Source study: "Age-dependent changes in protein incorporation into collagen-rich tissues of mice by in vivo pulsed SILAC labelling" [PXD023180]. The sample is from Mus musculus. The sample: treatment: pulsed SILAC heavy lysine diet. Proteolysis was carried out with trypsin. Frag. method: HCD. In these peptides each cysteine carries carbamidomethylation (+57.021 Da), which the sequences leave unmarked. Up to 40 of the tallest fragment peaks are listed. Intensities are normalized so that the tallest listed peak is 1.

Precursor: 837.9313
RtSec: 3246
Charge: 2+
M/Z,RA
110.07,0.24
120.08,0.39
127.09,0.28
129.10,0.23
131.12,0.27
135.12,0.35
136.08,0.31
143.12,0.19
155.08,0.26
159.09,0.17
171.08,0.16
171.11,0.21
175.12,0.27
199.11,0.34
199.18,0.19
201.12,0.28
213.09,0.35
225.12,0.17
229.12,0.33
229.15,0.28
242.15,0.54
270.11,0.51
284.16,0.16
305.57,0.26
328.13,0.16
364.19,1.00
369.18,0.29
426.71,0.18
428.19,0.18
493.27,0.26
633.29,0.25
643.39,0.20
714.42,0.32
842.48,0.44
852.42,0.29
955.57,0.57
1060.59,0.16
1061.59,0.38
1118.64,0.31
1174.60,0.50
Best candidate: GPSEDAYLQAANALVR
Confidence: strong, 90%
Elemental formula: C72H115N21O25; Precursor error: +6.4 ppm; Bonds covered: 7 of 15; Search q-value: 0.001; Protein: Collagen alpha-3(VI) chain (Col6a3, E9PWQ3); Protein's organism: Mus musculus; Measured neutral mass: 1673.848 Da; Specificity: one end was not made by the enzyme; Order taken from the database: G1-P2, S3-A6, A11-V15
Fragment assignments:
a2: 127.09
Imm-Y: 136.08
b2: 155.08
y1: 175.12
y6: 643.39
y7: 714.42
y8: 842.48
y9: 955.57
y10: 1118.64